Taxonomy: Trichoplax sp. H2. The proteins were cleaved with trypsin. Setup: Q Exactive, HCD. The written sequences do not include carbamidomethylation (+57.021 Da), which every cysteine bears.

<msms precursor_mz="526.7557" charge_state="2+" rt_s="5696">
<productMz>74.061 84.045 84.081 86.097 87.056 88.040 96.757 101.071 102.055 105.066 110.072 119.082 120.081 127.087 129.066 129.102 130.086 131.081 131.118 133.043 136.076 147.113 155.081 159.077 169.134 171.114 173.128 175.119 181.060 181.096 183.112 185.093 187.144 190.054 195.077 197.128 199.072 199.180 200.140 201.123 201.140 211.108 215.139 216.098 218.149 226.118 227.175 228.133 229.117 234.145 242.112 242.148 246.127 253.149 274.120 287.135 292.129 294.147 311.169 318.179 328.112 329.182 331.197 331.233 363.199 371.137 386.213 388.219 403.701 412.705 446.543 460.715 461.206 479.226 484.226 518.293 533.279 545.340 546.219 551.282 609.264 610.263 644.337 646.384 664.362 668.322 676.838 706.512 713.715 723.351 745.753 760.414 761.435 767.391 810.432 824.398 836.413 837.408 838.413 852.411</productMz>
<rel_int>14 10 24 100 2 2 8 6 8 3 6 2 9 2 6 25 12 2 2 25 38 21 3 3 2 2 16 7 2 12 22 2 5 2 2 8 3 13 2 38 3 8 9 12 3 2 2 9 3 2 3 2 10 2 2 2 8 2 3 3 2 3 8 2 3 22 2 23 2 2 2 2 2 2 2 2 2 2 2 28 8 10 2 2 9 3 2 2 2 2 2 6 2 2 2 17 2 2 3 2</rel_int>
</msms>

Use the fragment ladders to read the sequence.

With m/z 526.7557 and charge 2+, the precursor has a neutral mass of 1051.497 Da.

Take water plus a proton (19.018) as the start and read the y series from the C-terminus:
y1 147.113: +128.095 = K
y2 234.145: +87.032 = S
y3 331.197: +97.052 = P
y4 388.219: +57.022 = G
y5 551.282: +163.063 = Y
y6 664.362: +113.080 = L/I
y7 824.398: +160.036 = C(+57.02)
Whole peptide (MH+) minus the last y ion: 228.11 = tentatively D + L/I, or E + V, or M + P, order unknown

Sequence with mass gaps: (228.11 Da)CLYGPSK. Each L may be isoleucine.

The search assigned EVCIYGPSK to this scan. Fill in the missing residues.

228.11: EV, 228.111 by calculation
Peptide mass: 1051.501 Da (calculated).

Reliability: 99%
Matched peaks: [(86.097, "imm L/I"), (201.123, "a2+"), (136.076, "imm Y"), (551.282, "y5+"), (129.102, "y1-H2O+"), (133.043, "imm C(cam)"), (84.081, "imm K-NH3"), (388.219, "y4+"), (371.137, "b3-H2O+"), (147.113, "y1+"), (824.398, "y7+"), (130.086, "y1-NH3+"), (246.127, "int(CI-CO)"), (84.045, "imm E-H2O"), (664.362, "y6+"), (211.108, "b2-H2O+"), (331.197, "y3+"), (102.055, "a1+"), (229.117, "b2+"), (155.081, "int(GP)"), (242.112, "int(GPS)"), (484.226, "b4-H2O+"), (274.120, "int(CI)"), (185.093, "int(PS)"), (403.701, "y7-H2O++"), (412.705, "y7++"), (234.145, "y2+"), (127.087, "int(GP-CO)")]